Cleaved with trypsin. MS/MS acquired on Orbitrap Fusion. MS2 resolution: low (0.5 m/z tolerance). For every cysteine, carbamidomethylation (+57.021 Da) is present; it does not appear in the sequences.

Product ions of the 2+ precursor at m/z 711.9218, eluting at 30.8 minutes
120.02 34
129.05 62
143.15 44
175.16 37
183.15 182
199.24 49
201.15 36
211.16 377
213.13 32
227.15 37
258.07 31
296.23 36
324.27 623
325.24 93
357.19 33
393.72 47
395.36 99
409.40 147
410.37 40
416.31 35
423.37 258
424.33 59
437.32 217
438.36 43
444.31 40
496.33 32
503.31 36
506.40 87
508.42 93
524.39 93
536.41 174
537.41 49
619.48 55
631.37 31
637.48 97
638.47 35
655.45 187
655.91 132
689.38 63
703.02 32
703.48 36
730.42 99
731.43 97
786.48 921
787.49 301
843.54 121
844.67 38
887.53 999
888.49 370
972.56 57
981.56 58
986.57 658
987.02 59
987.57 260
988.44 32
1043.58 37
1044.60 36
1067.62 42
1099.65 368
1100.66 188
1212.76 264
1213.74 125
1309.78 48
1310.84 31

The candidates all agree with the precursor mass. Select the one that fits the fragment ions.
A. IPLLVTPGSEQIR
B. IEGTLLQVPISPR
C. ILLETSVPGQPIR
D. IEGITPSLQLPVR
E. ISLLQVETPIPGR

Selected: A, IPLLVTPGSEQIR. Matched b and y fragment ions: 17 for A, 3 for B, 4 for C, 3 for D and 5 for E.

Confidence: 99%
Peak identities: y1 = 175.16, y3 = 416.31, y6 = 689.38, y7 = 786.48, y7^2 = 393.72, y8 = 887.53, y8^2 = 444.31, y9 = 986.57, y10 = 1099.65, y11 = 1212.76, y12 = 1309.78, y12^2 = 655.45, b2 = 211.16, b3 = 324.27, b4 = 437.32, b5 = 536.41, b6 = 637.48, b6-H2O = 619.48, a2 = 183.15, a3 = 296.23, a4 = 409.40, a5 = 508.42, precursor-H2O^2 = 703.02, b4+i = 438.36, b5+i = 537.41, b6+i = 638.47, y7+i = 787.49, y8+i = 888.49, y10+i = 1100.66, y11+i = 1213.74, y12+i = 1310.84